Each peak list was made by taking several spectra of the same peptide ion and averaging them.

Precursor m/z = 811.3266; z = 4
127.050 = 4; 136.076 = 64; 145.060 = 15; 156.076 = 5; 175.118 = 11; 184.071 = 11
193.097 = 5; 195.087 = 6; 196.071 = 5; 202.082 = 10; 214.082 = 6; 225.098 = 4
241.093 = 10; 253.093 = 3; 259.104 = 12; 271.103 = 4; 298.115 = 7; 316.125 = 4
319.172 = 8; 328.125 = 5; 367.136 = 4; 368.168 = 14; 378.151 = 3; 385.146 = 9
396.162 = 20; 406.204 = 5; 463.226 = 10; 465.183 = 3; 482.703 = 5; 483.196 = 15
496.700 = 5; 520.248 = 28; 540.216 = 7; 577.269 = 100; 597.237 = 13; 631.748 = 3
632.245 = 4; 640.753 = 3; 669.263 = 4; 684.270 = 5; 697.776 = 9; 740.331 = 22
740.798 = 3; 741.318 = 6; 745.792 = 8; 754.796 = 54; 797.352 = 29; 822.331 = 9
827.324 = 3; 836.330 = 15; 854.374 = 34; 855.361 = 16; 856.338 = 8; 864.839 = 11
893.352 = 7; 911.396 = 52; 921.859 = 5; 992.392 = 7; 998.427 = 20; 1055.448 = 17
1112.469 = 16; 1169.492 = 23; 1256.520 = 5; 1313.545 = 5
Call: SGGGHSGGSGGGHSGGSGGNYGGGSGSGGGSGGGYGGGSGSR
Match probability: 0.99
Molecular formula: C122H180N50O56
Matched intensity: 88%
Bond coverage: 33 of 41
Protein: Keratin, type I cytoskeletal 9 (KRT9, P35527)
Location: 538-579
Protein's organism: Homo sapiens
Fragment ions: y1 (175.12), y3 (319.17), y4 (406.20), y5 (463.23), y6 (520.25), y7 (577.27), y8 (740.33), y9 (797.35), y10 (854.37), y11 (911.40), y12 (998.43), y13 (1055.45), y14 (1112.47), y15 (1169.49), y16 (1256.52), y17 (1313.55), b2 (145.06), b3 (202.08), b4 (259.10), b5 (396.16), b6 (483.20), b7 (540.22), b8 (597.24), b9 (684.27), b13 (992.39), b13++ (496.70), b17++ (640.75), b18++ (669.26), b19++ (697.78), b20++ (754.80), b21++ (836.33), b22++ (864.84), b23++ (893.35), b24++ (921.86), b2-H2O (127.05), b3-H2O (184.07), b4-H2O (241.09), b5-H2O (378.15), b6-H2O (465.18), b17-H2O++ (631.75), b20-H2O++ (745.79), b21-H2O++ (827.32), a5 (368.17), int. GH (195.09), int. HS (225.10), int. SGGN (316.13), imm. Y (136.08), b17-H2O++ iso1 (632.25)

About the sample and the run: The sample was sourced from Homo sapiens. The technique used to fragment the peptides was HCD.